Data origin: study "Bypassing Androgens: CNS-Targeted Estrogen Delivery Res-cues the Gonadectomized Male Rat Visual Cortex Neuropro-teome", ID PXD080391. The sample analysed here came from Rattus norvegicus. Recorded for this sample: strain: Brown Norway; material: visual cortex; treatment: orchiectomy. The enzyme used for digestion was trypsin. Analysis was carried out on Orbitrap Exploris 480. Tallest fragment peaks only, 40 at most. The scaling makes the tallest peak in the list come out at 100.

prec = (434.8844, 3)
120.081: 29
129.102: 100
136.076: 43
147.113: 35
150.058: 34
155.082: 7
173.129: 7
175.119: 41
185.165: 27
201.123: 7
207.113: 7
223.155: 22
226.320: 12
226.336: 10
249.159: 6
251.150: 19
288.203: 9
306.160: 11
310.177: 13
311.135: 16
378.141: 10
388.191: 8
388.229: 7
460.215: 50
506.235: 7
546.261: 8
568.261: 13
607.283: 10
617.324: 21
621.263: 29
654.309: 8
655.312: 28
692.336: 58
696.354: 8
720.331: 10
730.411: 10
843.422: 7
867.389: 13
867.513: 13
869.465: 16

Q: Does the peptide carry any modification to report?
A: Modifications to report: none.

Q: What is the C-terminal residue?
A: Residue: lysine (K).

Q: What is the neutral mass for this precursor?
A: 1301.631 Da, from (m/z − 1.00728) × 3.

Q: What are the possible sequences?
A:
1. SRTDFKEEYK [99%]

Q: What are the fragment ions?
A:
120.081	imm(F)
129.102	y1-H2O
136.076	imm(Y)
147.113	y1
310.177	y2
460.215	b4
568.261	y4
607.283	b5
696.354	y5
843.422	y6